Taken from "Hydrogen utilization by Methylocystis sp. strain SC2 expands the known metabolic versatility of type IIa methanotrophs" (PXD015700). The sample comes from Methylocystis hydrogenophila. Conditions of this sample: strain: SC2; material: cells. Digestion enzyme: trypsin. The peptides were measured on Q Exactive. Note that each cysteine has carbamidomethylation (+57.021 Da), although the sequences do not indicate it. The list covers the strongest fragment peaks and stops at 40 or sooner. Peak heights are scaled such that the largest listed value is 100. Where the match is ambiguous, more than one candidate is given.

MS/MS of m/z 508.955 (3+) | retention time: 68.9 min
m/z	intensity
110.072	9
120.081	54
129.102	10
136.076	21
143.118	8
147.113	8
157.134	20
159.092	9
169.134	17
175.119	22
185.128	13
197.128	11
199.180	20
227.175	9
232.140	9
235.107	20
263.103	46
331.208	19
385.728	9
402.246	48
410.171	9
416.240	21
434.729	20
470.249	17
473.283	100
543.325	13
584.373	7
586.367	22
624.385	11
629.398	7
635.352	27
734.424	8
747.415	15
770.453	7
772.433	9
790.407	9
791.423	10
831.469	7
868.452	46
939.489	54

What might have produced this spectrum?
LARPSVEDALAAVGR (confidence 0.99)

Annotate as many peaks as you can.
157.134 -> a2, 175.119 -> y1, 185.128 -> b2, 232.140 -> y2, 331.208 -> y3, 402.246 -> y4, 434.729 -> b8++, 470.249 -> b9++, 473.283 -> y5, 586.367 -> y6, 624.385 -> b6, 772.433 -> y8, 868.452 -> b8, 939.489 -> b9

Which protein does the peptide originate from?
GTP pyrophosphokinase rsh (EHO51_11535, A0A3G8M5R5, Methylocystis rosea), residues 517 to 531.

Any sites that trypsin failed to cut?
Missed cleavages: none.